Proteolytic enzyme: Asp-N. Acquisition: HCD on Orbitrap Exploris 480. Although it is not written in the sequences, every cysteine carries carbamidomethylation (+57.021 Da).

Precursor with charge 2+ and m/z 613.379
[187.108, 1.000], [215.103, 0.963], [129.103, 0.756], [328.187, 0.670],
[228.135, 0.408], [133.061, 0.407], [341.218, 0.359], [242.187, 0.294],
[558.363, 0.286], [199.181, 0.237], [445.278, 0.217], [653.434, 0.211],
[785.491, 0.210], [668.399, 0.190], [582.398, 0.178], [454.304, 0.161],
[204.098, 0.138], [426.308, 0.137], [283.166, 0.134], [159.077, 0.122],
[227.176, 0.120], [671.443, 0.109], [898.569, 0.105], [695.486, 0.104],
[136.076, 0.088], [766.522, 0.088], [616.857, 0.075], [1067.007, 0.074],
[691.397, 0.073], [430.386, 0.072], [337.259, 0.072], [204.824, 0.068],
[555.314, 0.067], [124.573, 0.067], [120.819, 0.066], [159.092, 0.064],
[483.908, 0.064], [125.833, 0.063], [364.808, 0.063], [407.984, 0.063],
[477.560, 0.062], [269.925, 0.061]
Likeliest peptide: DVLLNILKLAN
Certainty: 0.99
Competing matches: n/a
Modifications: none
Calculated mass: 1224.7442 Da
Bond coverage: 8 of 10
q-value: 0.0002
Measured neutral mass: 1224.743 Da
Matched peaks: [(133.061, "y1"), (187.108, "a2"), (199.181, "int(LL-28)"), (204.098, "y2"), (215.103, "b2"), (227.176, "int(LL)"), (228.135, "int(LN)"), (242.187, "int(LK)"), (328.187, "b3"), (341.218, "int(LLN)"), (426.308, "int(LKLA)"), (445.278, "y4"), (454.304, "int(LLNI)"), (555.314, "b5"), (558.363, "y5"), (668.399, "b6"), (671.443, "y6"), (785.491, "y7"), (898.569, "y8")]